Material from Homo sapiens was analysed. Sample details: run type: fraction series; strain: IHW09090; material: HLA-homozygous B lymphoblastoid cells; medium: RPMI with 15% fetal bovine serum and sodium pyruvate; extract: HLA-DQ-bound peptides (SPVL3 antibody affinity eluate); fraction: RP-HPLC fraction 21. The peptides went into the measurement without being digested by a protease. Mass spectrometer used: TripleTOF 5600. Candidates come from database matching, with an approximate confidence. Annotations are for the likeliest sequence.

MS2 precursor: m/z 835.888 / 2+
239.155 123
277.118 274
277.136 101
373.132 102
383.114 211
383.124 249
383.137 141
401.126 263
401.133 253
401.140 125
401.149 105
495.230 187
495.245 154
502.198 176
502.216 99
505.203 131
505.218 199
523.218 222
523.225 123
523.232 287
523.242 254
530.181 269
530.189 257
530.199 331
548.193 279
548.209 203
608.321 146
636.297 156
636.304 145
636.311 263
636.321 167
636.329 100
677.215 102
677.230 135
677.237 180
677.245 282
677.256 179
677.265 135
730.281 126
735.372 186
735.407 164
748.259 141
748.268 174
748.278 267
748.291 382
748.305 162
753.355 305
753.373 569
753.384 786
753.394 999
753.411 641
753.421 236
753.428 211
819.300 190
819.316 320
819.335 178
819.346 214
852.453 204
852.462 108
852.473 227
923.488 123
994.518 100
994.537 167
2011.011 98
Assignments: [(753.39, "y(7)"), (819.32, "b(8)"), (677.25, "b(6)"), (548.19, "b(5)"), (748.28, "b(7)"), (636.31, "internal-PSNSHI"), (530.19, "b(5)-H2O"), (401.13, "b(4)"), (383.12, "b(4)-H2O"), (852.45, "y(8)"), (735.37, "y(7)-H2O"), (994.54, "y(10)"), (730.28, "b(7)-H2O"), (923.49, "y(9)"), (523.23, "internal-PSNSH")]
Assignment: [Gln->pyro-Glu]-QSDSFEAAVPSNSHIV (prob. 0.90)
Mods: cyclisation to pyroglutamate on the N-terminus; Molecular formula: C72H107N19O27; Monoisotopic mass: 1669.7584 Da; Explained intensity: 28%; Bonds covered: 6 of 15; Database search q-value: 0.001; Taxon: Homo sapiens; Observed mass: 1669.761 Da